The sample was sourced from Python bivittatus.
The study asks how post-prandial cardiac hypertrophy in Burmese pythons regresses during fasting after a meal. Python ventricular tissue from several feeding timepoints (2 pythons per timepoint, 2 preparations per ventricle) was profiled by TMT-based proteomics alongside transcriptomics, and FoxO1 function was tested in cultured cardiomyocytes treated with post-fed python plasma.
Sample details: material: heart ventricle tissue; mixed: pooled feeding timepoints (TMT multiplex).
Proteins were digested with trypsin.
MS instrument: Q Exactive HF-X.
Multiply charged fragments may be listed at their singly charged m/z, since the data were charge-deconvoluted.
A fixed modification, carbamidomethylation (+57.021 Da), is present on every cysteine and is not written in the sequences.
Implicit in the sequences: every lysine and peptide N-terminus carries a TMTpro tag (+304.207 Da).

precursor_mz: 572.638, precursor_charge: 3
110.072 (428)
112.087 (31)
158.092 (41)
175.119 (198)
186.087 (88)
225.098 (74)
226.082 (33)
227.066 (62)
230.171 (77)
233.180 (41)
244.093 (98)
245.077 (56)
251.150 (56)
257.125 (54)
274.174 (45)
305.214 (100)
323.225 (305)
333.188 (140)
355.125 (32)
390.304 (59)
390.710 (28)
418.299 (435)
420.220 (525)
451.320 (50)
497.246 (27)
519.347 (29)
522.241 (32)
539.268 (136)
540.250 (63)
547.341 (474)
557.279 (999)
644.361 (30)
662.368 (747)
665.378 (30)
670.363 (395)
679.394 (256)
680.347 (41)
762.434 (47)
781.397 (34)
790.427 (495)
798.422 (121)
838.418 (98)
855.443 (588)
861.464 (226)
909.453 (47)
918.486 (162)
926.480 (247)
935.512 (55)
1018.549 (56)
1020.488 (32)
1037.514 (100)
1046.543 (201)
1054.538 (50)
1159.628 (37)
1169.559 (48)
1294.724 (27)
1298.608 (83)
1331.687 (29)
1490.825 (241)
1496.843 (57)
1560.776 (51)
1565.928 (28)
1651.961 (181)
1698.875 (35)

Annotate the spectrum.
m/z 175.12: y1
m/z 333.19: y3
m/z 420.22: y4
m/z 557.28: y5
m/z 670.36: y6
m/z 798.42: y7
m/z 855.44: y8
m/z 926.48: y9
m/z 1054.54: y10
m/z 1169.56: y11
m/z 1298.61: y12
m/z 418.30: b1
m/z 547.34: b2
m/z 662.37: b3
m/z 790.43: b4
m/z 861.46: b5
m/z 918.49: b6
m/z 1046.54: b7
m/z 1159.63: b8
m/z 158.09: y1-NH3
m/z 539.27: y5-H2O
m/z 540.25: y5-NH3
m/z 781.40: y7-NH3
m/z 390.71: y7-H2O++
m/z 838.42: y8-NH3
m/z 909.45: y9-NH3
m/z 1037.51: y10-NH3
m/z 644.36: b3-H2O
m/z 390.30: a1
m/z 519.35: a2
m/z 762.43: a4
m/z 1018.55: a7
m/z 186.09: internal GQ
m/z 225.10: internal HS
m/z 227.07: internal ED-H2O
m/z 244.09: internal DQ
m/z 245.08: internal ED
m/z 251.15: internal IH
m/z 257.13: internal QAG
m/z 110.07: H immonium
m/z 112.09: R-NH3 immonium
m/z 305.21: whole tag

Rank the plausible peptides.
LEDQAGQIHSGTR (99%)

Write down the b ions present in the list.
b1, b2, b3, b4, b5, b6, b7 and b8.

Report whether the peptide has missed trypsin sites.
It has none.

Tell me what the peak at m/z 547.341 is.
m/z 547.341: b2, the first 2 residues (LE), charge 1+.